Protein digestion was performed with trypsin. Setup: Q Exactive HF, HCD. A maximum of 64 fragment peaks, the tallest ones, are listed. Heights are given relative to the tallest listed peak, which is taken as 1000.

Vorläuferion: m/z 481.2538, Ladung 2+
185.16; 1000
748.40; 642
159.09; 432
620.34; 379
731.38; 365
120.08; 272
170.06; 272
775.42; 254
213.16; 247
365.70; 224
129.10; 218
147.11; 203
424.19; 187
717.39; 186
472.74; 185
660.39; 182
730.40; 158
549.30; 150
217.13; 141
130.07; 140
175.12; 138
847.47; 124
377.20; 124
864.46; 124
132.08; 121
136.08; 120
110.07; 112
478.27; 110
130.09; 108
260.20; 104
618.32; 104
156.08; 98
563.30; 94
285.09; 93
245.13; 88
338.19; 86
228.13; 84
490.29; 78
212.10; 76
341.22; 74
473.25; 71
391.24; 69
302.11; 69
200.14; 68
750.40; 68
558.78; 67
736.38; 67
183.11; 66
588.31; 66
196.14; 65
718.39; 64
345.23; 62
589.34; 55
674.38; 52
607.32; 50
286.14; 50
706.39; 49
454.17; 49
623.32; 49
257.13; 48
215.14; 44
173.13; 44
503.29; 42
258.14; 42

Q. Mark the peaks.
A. 147.11 (y1 +K), 377.20 (y3 +TE), 490.29 (y4 +I), 660.39 (y6 +AV), 775.42 (y7 +D), 302.11 (b2 +WD), 129.10 (y1-18), 130.09 (y1-17), 258.14 (y2-18), 472.74 (precursor-17^2+), 159.09 (Imm-W)

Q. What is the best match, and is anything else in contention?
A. WDAVITEK
How sure: secure
Probable second peptide in the scan: LVQAASMLK, charge 2, m/z 480.78; its peaks: 213.16 (b2), 260.20 (y2), 341.22 (b3), 391.24 (y3), 549.30 (y5), 620.34 (y6), 748.40 (y7), 847.47 (y8)